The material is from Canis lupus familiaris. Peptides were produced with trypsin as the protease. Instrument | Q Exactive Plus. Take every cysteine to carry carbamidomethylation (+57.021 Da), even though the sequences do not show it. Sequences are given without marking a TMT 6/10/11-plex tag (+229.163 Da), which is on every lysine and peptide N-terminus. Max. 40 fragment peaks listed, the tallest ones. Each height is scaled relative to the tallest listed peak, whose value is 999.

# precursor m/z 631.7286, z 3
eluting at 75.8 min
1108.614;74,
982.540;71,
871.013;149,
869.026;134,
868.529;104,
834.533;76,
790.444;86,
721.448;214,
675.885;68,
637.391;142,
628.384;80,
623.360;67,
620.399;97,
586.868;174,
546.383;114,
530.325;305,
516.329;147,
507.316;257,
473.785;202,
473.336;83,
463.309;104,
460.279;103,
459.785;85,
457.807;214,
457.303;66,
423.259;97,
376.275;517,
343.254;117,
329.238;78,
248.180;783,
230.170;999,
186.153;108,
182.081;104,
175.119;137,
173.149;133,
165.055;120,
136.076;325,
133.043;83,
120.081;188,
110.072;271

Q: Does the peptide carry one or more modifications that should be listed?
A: No reportable modification.

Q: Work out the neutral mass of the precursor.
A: Take the m/z, subtract 1.00728, multiply what remains by 3, and you get 1892.164 Da.

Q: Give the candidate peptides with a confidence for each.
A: EKETLITIMK
P(correct): 99%

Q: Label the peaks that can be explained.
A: 230.170 (tag ion) | 376.275 (y1+) | 423.259 (b3++) | 473.785 (b4++) | 507.316 (y2+) | 530.325 (b5++) | 586.868 (b6++) | 620.399 (y3+) | 628.384 (b7-H2O++) | 637.391 (b7++) | 721.448 (y4+) | 834.533 (y5+)

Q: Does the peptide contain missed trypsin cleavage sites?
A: Missed cleavages: 1; C-terminal to K2.

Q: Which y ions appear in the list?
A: y1, y2, y3, y4 and y5.

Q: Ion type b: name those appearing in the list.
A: b3, b4, b5, b6 and b7.

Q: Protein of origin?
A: Secretogranin-3 (SCG3, A0A8C0TMW7), residues 413 to 422 (not unique: other genes encoding it, 4).